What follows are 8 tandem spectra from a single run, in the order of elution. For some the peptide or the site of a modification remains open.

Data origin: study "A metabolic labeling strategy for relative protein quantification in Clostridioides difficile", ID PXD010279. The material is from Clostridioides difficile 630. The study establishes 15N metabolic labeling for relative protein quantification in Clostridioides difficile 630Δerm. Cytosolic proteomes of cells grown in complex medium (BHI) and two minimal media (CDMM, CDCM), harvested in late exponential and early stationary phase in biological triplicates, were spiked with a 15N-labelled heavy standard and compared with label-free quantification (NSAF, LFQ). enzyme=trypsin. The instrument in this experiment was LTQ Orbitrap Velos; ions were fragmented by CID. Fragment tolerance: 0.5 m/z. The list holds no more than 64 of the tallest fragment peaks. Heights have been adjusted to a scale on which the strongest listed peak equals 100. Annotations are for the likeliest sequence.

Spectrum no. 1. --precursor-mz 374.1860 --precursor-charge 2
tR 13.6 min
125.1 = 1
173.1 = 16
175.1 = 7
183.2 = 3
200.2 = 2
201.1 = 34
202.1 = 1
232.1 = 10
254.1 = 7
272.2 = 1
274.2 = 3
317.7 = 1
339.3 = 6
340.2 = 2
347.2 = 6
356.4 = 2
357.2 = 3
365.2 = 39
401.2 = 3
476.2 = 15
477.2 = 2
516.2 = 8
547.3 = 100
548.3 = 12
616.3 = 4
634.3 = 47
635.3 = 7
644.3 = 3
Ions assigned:
y5	547.3
y6	634.3
p-H2O++	365.2
b2	201.1
a2	173.1
y4	476.2
y5 isotope	548.3
y2	232.1
b5	516.2
y1	175.1
b3-H2O	254.1
y6 isotope	635.3
y3	347.2
y6-H2O	616.3
b4	401.2
y5++	274.2
b2-H2O	183.2
y4 isotope	477.2
b3	272.2
Candidate: ISAEN(+0.98)GR (99%)
Elemental formula: C29H50N10O13; Monoisotopic mass: 746.3559 Da; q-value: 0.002

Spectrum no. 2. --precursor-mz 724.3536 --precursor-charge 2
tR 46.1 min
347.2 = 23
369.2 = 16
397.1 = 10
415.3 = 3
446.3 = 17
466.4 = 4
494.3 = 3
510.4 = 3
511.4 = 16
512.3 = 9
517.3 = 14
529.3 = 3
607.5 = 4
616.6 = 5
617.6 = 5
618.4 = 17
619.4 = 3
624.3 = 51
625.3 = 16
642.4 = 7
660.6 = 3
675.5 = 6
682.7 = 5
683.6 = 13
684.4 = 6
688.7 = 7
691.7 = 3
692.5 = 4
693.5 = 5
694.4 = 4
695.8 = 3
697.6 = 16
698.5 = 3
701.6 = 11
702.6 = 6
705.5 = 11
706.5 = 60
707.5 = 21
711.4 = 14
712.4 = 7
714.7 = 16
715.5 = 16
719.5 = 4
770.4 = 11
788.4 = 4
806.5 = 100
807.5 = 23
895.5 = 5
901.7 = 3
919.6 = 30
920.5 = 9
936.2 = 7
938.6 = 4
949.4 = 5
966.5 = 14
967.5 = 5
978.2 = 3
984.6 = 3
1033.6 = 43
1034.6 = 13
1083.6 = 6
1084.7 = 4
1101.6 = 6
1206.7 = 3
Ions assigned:
y8	806.5
b6-H2O	624.3
y10	1033.6
y9	919.6
y3	347.2
y8 isotope	807.5
y6	618.4
y4	446.3
b5-H2O	511.4
b7-H2O	711.4
y5	517.3
y10 isotope	1034.6
y9 isotope	920.5
b6	642.4
b11	1101.6
b11-H2O	1083.6
y7	719.5
y8-H2O	788.4
y6 isotope	619.4
b10-H2O	984.6
b5	529.3
b4	415.3
Candidate: EN(+0.98)GINLSTTAVGDR (95%)
Elemental formula: C58H98N18O25; Monoisotopic mass: 1446.6951 Da; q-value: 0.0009; Organism: Clostridioides difficile

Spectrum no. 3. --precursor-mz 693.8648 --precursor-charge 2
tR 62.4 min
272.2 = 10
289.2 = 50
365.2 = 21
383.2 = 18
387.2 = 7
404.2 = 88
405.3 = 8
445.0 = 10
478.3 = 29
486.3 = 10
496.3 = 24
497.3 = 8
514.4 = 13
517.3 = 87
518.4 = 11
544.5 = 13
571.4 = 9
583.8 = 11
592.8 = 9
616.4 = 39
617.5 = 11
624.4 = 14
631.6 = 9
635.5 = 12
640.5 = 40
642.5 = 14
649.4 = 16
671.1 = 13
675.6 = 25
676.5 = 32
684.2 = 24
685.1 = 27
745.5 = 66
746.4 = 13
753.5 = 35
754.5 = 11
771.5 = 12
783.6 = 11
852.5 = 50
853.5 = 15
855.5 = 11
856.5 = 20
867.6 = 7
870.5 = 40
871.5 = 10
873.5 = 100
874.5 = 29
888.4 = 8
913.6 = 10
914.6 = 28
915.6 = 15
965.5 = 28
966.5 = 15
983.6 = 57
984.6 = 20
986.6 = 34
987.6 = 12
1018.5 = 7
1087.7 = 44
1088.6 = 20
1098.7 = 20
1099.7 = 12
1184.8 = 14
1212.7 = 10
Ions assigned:
y7	873.5
y3	404.2
y4	517.3
y6	745.5
b9	983.6
b8-H2O	852.5
y2	289.2
y9	1087.7
b8	870.5
y5	616.4
b7-H2O	753.5
y8	986.6
y7 isotope	874.5
b9-H2O	965.5
p-H2O++	685.1
b5-H2O	496.3
b10	1098.7
b9 isotope	984.6
y9 isotope	1088.6
y7-NH3	856.5
b4-H2O	383.2
b6-H2O	624.4
b6	642.5
y9++	544.5
b5	514.4
y6 isotope	746.4
b7	771.5
y8 isotope	987.6
b10 isotope	1099.7
y4 isotope	518.4
b7-H2O isotope	754.5
y7-H2O	855.5
y5 isotope	617.5
b8 isotope	871.5
a3 or y2-NH3	272.2
b11	1212.7
a5	486.3
y3 isotope	405.3
y3-NH3	387.2
Candidate: EGITLQEVLN(+0.98)NR (95%)
Elemental formula: C58H99N17O22; Monoisotopic mass: 1385.7151 Da; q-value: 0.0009; Organism: Clostridioides difficile

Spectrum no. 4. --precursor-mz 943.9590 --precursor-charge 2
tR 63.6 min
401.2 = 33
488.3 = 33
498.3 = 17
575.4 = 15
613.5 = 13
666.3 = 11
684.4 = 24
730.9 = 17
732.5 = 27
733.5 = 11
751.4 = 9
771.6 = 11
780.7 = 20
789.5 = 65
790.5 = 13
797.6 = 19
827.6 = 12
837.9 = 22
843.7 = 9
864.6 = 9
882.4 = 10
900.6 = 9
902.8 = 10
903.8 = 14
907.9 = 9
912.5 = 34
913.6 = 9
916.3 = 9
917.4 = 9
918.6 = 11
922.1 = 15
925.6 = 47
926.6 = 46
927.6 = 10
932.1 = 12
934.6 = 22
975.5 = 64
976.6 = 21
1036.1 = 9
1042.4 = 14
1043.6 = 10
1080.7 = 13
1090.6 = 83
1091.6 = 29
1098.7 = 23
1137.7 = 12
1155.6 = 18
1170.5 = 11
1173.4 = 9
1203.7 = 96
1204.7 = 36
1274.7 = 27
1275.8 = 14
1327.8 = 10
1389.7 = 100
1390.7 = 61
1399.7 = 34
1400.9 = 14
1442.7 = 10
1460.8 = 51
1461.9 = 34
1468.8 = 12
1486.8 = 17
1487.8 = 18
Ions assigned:
y13	1389.7
y11	1203.7
y10	1090.6
y7	789.5
y9	975.5
y13 isotope	1390.7
y14	1460.8
y11 isotope	1204.7
b9	912.5
b14	1399.7
y14 isotope	1461.9
y3	401.2
y4	488.3
y10 isotope	1091.6
y12	1274.7
y6	732.5
b7	684.4
b11	1098.7
y16++	837.9
y9 isotope	976.6
y15++ or b8-NH3	780.7
b8	797.6
b12	1155.6
b15 isotope	1487.8
b15	1486.8
b5	498.3
y14++	730.9
b14 isotope	1400.9
y12 isotope	1275.8
b6	613.5
y7 isotope	790.5
b12-H2O	1137.7
b15-H2O	1468.8
y6 isotope	733.5
y8	918.6
y14-H2O	1442.7
b9 isotope	913.6
Candidate: IVDVAN(+0.98)ALDGEGPFSPER (99%)
Elemental formula: C82H127N21O30; Monoisotopic mass: 1885.9058 Da; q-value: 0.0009; Organism: Clostridioides difficile

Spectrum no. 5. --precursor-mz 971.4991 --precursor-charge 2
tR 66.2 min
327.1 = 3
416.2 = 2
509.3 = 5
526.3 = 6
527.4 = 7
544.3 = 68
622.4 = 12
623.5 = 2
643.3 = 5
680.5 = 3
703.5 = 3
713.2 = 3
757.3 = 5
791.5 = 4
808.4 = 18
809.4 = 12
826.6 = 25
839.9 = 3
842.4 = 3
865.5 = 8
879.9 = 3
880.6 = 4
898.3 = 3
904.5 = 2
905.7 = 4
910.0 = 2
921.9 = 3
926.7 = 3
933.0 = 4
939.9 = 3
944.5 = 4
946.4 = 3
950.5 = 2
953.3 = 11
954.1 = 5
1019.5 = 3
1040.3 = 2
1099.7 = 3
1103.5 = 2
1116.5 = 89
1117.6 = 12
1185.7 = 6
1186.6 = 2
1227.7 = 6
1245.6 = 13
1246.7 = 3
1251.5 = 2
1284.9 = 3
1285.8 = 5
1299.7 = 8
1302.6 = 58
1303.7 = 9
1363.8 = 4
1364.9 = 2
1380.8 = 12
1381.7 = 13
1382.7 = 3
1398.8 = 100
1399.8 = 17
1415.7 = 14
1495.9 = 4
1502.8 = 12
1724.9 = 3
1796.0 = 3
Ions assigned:
b13	1398.8
y10	1116.5
y5	544.3
y12	1302.6
b8	826.6
b8-H2O or y15++	808.4
b13 isotope	1399.8
y13	1415.7
y11	1245.6
b13-NH3	1381.7
y14	1502.8
b6-H2O	622.4
y10 isotope	1117.6
b13-H2O	1380.8
y12 isotope	1303.7
y16++	865.5
b12	1299.7
b5	527.4
y5-H2O	526.3
b11	1185.7
y11-H2O	1227.7
b5-H2O	509.3
y6	643.3
y7	757.3
b14	1495.9
y17++	921.9
b13-NH3 isotope	1382.7
b16	1724.9
y9	1019.5
y11 isotope	1246.7
b17	1796.0
b7-NH3	680.5
b3	327.1
y8	904.5
b11 isotope	1186.6
Candidate: VINLSIGEPDFNVPNN(+0.98)AK (55%); else VINLSIGEPDFNVPN(+0.98)NAK (40%)
Organism: Clostridioides difficile

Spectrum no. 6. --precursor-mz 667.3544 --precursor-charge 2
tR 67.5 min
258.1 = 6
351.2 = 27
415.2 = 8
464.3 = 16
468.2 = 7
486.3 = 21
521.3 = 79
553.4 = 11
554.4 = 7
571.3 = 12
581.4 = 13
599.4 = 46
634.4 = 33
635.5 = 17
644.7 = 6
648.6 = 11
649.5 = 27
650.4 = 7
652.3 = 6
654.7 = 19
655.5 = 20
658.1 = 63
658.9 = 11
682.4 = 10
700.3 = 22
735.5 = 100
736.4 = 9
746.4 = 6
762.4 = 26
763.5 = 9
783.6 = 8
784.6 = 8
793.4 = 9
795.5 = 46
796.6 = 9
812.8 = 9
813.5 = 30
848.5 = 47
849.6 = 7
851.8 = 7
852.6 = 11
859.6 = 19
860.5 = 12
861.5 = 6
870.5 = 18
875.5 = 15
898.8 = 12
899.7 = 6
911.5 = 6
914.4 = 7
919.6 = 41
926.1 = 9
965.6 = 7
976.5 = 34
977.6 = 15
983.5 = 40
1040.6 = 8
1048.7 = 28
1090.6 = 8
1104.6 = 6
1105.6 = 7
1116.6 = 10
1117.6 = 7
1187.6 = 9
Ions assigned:
y7	735.5
y5	521.3
p-H2O++	658.1
y8	848.5
b6	599.4
b8-H2O	795.5
y9	919.6
b10	983.5
y6	634.4
b8	813.5
y10	1048.7
y3	351.2
b7	700.3
b5	486.3
b9	870.5
y6 isotope	635.5
y4	464.3
b6-H2O or y11++	581.4
a6	571.3
b9-H2O	852.6
b7-H2O	682.4
b8-H2O isotope	796.6
y7 isotope	736.4
b12	1187.6
b11	1040.6
b4	415.2
b5-H2O	468.2
b10-H2O	965.6
y8 isotope	849.6
a3	258.1
Candidate: N(+0.98)GIEAITLGIGM(+15.99)K (99%)
Elemental formula: C57H100N14O20S; Monoisotopic mass: 1332.6959 Da; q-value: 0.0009; Organism: Clostridioides difficile

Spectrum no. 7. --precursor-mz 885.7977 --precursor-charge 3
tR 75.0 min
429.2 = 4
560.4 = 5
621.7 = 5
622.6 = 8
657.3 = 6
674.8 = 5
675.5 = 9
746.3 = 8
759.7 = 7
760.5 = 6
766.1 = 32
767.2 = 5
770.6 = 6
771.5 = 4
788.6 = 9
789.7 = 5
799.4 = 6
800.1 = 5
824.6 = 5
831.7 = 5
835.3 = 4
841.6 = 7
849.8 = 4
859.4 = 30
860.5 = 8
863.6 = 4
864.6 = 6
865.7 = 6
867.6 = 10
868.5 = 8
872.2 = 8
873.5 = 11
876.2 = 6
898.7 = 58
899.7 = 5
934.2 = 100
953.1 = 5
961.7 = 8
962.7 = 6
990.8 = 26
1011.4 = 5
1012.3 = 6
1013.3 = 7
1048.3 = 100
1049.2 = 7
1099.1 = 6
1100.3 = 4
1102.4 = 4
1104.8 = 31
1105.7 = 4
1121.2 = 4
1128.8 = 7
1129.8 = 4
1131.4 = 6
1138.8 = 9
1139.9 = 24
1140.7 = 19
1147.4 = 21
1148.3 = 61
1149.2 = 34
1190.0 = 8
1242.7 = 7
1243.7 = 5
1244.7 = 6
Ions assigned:
y21++	1048.3
y19++	934.2
y18++	898.7
y22++	1104.8
b8	859.4
y20++	990.8
y23++	1139.9
b7	788.6
b6	675.5
y24++	1190.0
b8 isotope	860.5
b20++	1013.3
y8	824.6
b7 isotope	789.7
b5	560.4
Candidate: EFVAIDIAPTGPSQTSSEHGVTIVAK selected as M+1 (99%)
Elemental formula: C117H188N30O40; Monoisotopic mass: 2653.3599 Da; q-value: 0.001; Organism: Clostridioides difficile

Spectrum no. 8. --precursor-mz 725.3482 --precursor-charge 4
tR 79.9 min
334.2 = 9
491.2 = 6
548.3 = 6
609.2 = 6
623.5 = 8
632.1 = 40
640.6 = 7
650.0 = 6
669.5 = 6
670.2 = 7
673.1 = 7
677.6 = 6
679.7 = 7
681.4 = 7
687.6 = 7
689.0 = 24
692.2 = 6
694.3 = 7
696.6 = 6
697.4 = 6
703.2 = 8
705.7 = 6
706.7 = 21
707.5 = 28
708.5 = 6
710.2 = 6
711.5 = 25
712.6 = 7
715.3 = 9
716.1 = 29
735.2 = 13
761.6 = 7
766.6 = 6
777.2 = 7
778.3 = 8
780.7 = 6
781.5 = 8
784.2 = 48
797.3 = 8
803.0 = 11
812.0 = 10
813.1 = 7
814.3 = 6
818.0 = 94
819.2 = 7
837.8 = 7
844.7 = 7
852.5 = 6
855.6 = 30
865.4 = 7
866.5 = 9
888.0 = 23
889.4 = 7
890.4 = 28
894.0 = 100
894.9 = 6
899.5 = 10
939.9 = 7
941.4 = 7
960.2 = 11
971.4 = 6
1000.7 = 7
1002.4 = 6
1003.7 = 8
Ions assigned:
y24+++	894.0
y22+++	818.0
y21+++	784.2
y11++	632.1
y23+++	855.6
y19+++	711.5
y12++	689.0
y20+++ or b20-H2O+++	735.2
y16++	866.5
b3	334.2
y13-H2O++	715.3
y8	865.4
y9	1002.4
b5	548.3
y5	491.2
Candidate: AFDITFADREGNLANPYHTSWGASTR selected as M+1 (98%)
Elemental formula: C128H185N37O41; Monoisotopic mass: 2896.3529 Da; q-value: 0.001; Organism: Clostridioides difficile